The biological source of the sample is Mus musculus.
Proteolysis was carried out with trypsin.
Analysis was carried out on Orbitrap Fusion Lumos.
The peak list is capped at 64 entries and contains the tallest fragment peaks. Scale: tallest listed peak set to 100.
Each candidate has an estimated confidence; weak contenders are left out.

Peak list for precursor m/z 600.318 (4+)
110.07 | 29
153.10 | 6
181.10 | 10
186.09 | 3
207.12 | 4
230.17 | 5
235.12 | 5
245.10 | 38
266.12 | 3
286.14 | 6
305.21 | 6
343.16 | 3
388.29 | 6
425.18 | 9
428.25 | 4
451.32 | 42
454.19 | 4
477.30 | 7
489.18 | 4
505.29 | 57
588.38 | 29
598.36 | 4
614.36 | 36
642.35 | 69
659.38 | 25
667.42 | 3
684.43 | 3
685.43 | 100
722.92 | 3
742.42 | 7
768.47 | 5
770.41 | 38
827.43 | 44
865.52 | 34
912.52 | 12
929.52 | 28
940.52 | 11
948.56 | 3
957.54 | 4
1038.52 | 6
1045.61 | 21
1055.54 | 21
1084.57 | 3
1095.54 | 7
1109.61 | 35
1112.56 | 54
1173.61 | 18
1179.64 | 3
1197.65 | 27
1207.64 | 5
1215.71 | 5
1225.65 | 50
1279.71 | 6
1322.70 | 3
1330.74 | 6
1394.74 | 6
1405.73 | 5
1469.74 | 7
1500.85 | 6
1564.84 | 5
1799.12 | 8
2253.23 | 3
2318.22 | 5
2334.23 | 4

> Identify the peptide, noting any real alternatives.
[TMTpro]-EAHQGLDGLPM[Oxidation]PM[Oxidation]PHK[TMTpro] [very strong]

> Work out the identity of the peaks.
110.07 -> H immonium; 186.09 -> internal QG; 207.12 -> internal PH-CO; 235.12 -> internal PH; 245.10 -> internal PM[Oxidation]; 266.12 -> internal HQ; 286.14 -> internal GLD; 305.21 -> intact tag; 343.16 -> internal GLDG; 451.32 -> y1; 477.30 -> a2; 489.18 -> internal PM[Oxidation]PM[Oxidation]; 505.29 -> b2; 588.38 -> y2; 614.36 -> a3; 642.35 -> b3; 667.42 -> y3-H2O; 685.43 -> y3; 742.42 -> a4; 768.47 -> y4-CH4SO; 770.41 -> b4; 827.43 -> b5; 865.52 -> y5-CH4SO; 912.52 -> a6; 929.52 -> y5; 940.52 -> b6; 1038.52 -> b7-NH3; 1055.54 -> b7; 1084.57 -> a8; 1095.54 -> b8-NH3; 1109.61 -> y7-CH4SO; 1112.56 -> b8; 1173.61 -> y7; 1197.65 -> a9; 1207.64 -> b9-H2O; 1225.65 -> b9; 1279.71 -> y9-CH4SO; 1322.70 -> b10; 1394.74 -> y10-CH4SO; 1405.73 -> b11-CH4SO; 1469.74 -> b11; 1564.84 -> y12-CH4SO

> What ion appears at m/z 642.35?
mz=642.35; ion=b3; description=the first 3 residues (EAH), charge 1+